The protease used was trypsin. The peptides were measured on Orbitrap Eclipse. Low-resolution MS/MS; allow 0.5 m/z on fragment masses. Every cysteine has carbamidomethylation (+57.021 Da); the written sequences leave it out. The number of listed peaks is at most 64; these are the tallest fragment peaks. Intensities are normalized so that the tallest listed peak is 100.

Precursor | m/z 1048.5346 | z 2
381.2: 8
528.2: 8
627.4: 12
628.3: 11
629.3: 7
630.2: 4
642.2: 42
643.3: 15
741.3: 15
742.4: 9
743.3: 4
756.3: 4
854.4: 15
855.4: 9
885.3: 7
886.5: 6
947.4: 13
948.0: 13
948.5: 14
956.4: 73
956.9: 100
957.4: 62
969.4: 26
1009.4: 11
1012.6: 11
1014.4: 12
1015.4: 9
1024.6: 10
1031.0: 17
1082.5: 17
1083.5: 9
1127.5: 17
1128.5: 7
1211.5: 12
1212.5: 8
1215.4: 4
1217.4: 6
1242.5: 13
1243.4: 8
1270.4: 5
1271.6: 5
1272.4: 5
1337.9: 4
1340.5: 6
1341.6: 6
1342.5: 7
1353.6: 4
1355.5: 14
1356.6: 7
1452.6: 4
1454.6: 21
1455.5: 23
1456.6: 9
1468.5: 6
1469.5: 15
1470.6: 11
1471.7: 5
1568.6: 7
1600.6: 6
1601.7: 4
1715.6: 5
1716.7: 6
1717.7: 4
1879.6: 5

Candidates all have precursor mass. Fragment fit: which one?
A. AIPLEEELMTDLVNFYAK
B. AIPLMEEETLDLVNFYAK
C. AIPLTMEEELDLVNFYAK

Choice C (AIPLTMEEELDLVNFYAK). Matches (b and y ions) = 14 for A, 16 for B and 23 for C.

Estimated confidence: secure, 99%
Fragment annotation:
- y16^2, 956.9
- y5, 642.2
- y8, 969.4
- b13 M+1, 1455.5
- b13, 1454.6
- y9, 1082.5
- b10, 1127.5
- y7, 854.4
- y5 M+1, 643.3
- y6, 741.3
- y12, 1469.5
- b12, 1355.5
- y16-H2O^2, 947.4
- b11, 1242.5
- b9, 1014.4
- b6, 627.4
- y10, 1211.5
- y12 M+1, 1470.6
- b9 M+1, 1015.4
- y7 M+1, 855.4
- y6 M+1, 742.4
- y9 M+1, 1083.5
- b11 M+1, 1243.4
- y4, 528.2
- y10 M+1, 1212.5
- y3, 381.2
- b12 M+1, 1356.6
- b8, 885.3
- b10 M+1, 1128.5
- b15 M+1, 1716.7
- y11 M+1, 1341.6
- y11, 1340.5
- y13, 1600.6
- b15, 1715.6
- y13 M+1, 1601.7
- b7, 756.3
- y12-NH3, 1452.6